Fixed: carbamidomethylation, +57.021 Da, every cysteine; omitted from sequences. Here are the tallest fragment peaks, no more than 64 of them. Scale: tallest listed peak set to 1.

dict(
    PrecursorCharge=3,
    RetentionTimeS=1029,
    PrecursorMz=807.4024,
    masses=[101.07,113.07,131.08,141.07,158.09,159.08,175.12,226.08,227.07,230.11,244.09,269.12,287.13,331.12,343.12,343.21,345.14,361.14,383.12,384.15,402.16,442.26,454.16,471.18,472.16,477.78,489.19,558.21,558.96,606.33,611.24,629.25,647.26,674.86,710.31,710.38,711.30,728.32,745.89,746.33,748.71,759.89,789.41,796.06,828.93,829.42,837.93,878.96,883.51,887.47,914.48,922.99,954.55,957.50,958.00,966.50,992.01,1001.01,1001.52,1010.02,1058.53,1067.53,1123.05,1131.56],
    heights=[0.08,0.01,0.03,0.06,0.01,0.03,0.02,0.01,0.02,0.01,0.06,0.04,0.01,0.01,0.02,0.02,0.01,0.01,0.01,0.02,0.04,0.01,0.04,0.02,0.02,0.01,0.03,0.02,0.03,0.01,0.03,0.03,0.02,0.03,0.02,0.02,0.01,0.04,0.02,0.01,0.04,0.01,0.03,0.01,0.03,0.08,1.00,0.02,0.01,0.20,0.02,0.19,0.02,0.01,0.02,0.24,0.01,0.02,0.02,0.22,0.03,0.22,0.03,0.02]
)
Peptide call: GTQDSSAVPSAAHQEAPVTSRPAR, probability 0.99
Modifications: none; Intensity explained: 92%; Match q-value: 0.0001; Protein match: Striated muscle preferentially expressed protein kinase (SPEG, Q15772); Observed mass: 2419.185 Da; Order taken from the database: G1-T2, Q14-E15, P17-R21, P22-A23
Marked peaks: y16++ = 837.93 | y19++ = 966.50 | y21++ = 1067.53 | y20++ = 1010.02 | y17++ = 887.47 | y18++ = 922.99 | immonium Q = 101.07 | y16-NH3++ = 829.42 | int QD = 244.09 | b2-H2O = 141.07 | b3-H2O = 269.12 | b8-H2O = 728.32 | b4 = 402.16 | b7-H2O = 629.25 | y15++ = 789.41 | y12++ = 674.86 | b5 = 489.19 | y21-H2O++ = 1058.53 | y22-NH3++ = 1123.05 | y16-H2O++ = 828.93 | a2 = 131.08 | b2 = 159.08 | y13++ = 710.38 | y20-NH3++ = 1001.52 | y22++ = 1131.56 | y3 = 343.21 | y9 = 954.55 | b5-NH3 = 472.16 | b7 = 647.26 | b4-H2O = 384.15 | y19-NH3++ = 958.00 | y17-NH3++ = 878.96 | b5-H2O = 471.18 | y20-H2O++ = 1001.01 | y14++ = 745.89 | b6-H2O = 558.21 | y18-NH3++ = 914.48 | y1 = 175.12 | y11++ = 606.33 | y8 = 883.51 | y1-NH3 = 158.09 | int QDS = 331.12 | int DSSA = 361.14 | int TQ = 230.11 | y9++ = 477.78 | int TQD = 345.14 | b3 = 287.13 | y19-H2O++ = 957.50 | b8 = 746.33 | y8++ = 442.26

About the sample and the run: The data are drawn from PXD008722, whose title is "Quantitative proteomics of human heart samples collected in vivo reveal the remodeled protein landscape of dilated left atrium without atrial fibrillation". Source species: Homo sapiens. Sample conditions: material: right atrium biopsy; clinical group: mitral valve regurgitation; fraction: 8. For digestion, trypsin was used. The peptide ions were fragmented by HCD; the mass spectrometer was Q Exactive.